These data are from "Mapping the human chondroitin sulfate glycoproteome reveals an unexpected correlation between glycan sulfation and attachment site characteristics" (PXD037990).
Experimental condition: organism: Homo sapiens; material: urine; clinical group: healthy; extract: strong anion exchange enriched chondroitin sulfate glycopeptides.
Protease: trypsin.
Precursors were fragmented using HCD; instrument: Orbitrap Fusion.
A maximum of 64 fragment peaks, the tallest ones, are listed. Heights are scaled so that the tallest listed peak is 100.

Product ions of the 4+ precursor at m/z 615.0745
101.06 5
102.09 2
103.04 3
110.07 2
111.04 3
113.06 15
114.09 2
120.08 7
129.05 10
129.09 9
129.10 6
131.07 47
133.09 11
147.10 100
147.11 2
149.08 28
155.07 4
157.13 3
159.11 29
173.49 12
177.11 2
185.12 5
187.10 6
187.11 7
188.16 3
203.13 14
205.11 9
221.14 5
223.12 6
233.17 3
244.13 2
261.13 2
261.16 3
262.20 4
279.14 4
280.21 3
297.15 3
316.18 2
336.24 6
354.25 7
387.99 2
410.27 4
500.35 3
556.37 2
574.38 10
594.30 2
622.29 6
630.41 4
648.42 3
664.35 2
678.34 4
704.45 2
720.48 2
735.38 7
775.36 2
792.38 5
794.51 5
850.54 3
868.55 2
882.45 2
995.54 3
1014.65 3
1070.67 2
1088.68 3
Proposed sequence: SVLAADNHLIFIGSNINSSDKNK (0.60)
Observed mass: 2456.269 Da
Peaks accounted for:
110.07: imm H
120.08: imm F
129.10: y1-H2O
147.11: y1
159.11: a2
187.11: b2
244.13: y2-NH3
261.16: y2
678.34: y6
775.36: y7-NH3
792.38: y7